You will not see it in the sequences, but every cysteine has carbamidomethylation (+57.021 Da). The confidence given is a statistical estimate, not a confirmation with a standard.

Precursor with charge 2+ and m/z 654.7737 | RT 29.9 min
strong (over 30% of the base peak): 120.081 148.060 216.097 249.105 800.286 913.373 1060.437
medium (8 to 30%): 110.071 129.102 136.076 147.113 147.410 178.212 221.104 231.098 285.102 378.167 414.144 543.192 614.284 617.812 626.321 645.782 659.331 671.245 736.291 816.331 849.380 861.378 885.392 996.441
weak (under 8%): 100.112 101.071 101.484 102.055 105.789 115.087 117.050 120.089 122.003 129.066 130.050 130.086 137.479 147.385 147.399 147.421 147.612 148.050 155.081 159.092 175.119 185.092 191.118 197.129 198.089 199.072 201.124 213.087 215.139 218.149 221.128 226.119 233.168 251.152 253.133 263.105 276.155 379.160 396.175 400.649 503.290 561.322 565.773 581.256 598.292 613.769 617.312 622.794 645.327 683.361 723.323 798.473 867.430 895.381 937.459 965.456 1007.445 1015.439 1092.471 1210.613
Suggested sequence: M(ox)HEEQELFTE
P(correct): 0.98
Modifications: oxidation on M1 | Calculated monoisotopic mass: 1307.5340 Da | Bond coverage: 8 of 9 | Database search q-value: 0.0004 | Observed mass: 1307.533 Da
Assigned peaks:
101.071: immonium Q
102.055: immonium E
110.071: immonium H
120.081: immonium F
130.050: y(1)-H2O
148.060: y(1)
221.104: b(2)-CH4SO
231.098: y(2)-H2O
249.105: y(2)
285.102: b(2)
378.167: y(3)-H2O
396.175: y(3)
400.649: b(6) 2+
414.144: b(3)
543.192: b(4)
581.256: b(9) 2+
671.245: b(5)
736.291: b(6)-CH4SO
800.286: b(6)
849.380: b(7)-CH4SO
913.373: b(7)
996.441: b(8)-CH4SO
1060.437: b(8)

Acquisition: Experimental condition: run type: standard; material: synthetic tryptic peptide pool. The mass spectrometer used was Orbitrap Fusion ETD, with HCD as the fragmentation method. The peptides are synthetic standards.